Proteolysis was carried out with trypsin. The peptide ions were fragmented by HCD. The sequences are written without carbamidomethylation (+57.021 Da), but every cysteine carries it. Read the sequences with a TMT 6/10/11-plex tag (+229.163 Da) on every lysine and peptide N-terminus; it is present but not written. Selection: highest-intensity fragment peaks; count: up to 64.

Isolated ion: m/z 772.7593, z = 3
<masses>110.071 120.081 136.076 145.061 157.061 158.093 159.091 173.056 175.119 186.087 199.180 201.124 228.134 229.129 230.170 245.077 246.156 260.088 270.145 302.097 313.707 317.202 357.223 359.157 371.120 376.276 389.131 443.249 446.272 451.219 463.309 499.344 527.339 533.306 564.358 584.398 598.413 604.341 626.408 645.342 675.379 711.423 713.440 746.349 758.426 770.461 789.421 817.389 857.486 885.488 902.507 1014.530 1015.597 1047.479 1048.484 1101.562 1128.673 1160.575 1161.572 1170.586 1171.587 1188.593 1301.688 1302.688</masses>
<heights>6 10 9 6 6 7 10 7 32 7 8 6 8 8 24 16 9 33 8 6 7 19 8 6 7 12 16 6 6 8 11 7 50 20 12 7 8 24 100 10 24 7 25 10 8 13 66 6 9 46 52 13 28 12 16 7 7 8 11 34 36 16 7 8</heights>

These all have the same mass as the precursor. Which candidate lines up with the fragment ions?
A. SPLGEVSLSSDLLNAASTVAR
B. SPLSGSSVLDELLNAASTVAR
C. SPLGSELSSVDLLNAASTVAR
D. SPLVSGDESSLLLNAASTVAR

D; SPLVSGDESSLLLNAASTVAR. Number of matched b and y ions: 12 for A, 13 for B, 12 for C and 20 for D.

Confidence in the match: 0.99
Fragment assignments: 175.12 y1, 246.16 y2, 446.27 y4, 533.31 y5, 604.34 y6, 675.38 y7, 789.42 y8, 902.51 y9, 1015.60 y10, 1128.67 y11, 317.20 b1, 527.34 b3, 626.41 b4, 713.44 b5, 770.46 b6, 885.49 b7, 1014.53 b8, 1101.56 b9, 1188.59 b10, 1301.69 b11, 158.09 y1-NH3, 229.13 y2-NH3, 1170.59 b10-H2O, 499.34 a3, 598.41 a4, 145.06 internal-SG, 173.06 internal-GD, 186.09 internal-NA, 201.12 internal-SL, 228.13 internal-LN, 245.08 internal-DE, 260.09 internal-SGD, 302.10 internal-GDE, 359.16 internal-VSGD, 389.13 internal-SGDE, 230.17 tag ion, 1171.59 b10-H2O iso1, 1302.69 b11 iso1